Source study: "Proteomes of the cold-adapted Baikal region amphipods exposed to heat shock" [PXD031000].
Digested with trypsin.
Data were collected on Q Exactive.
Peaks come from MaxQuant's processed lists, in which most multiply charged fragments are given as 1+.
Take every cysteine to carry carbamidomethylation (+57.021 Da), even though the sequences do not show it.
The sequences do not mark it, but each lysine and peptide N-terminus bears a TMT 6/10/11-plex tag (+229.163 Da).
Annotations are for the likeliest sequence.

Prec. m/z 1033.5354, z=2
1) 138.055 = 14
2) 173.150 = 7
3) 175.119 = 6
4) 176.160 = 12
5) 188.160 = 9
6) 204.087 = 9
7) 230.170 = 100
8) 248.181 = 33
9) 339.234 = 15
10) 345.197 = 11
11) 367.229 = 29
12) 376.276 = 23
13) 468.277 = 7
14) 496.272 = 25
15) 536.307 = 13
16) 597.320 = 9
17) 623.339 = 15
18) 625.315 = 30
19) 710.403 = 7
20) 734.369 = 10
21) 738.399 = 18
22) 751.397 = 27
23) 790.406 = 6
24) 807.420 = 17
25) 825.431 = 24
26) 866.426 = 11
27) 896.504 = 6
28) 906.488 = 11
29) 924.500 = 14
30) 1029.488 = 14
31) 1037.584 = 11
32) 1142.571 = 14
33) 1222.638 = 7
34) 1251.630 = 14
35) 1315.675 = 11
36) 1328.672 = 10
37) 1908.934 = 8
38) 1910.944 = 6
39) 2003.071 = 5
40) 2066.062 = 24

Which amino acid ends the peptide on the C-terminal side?
That is lysine (K).

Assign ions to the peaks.
376.28 y(1) +K
536.31 y(2) +C
623.34 y(3) +S
751.40 y(4) +Q
866.43 y(5) +D
1029.49 y(6) +Y
1142.57 y(7) +L
1328.67 y(9) +SV
367.23 b(1) +H
496.27 b(2) +E
625.32 b(3) +E
738.40 b(4) +L
825.43 b(5) +S
924.50 b(6) +V
1037.58 b(7) +L
1315.68 b(9) +YD
734.37 y(4)-NH3
807.42 b(5)-H2O
906.49 b(6)-H2O
339.23 a(1)
468.28 a(2)
597.32 a(3)
710.40 a(4)
896.50 a(6)
2066.06 precursor
230.17 tag ion

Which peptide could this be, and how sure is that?
HEELSVLYDQSCK [high]

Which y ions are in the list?
y1, y2, y3, y4, y5, y6, y7 and y9.

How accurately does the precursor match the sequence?
By calculation the m/z is 1033.5351, which means an error of +0.3 ppm.

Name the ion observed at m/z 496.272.
The peak at m/z 496.272 belongs to b(2), i.e. the first 2 residues (HE), charge 1+.

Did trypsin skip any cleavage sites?
Count: 0.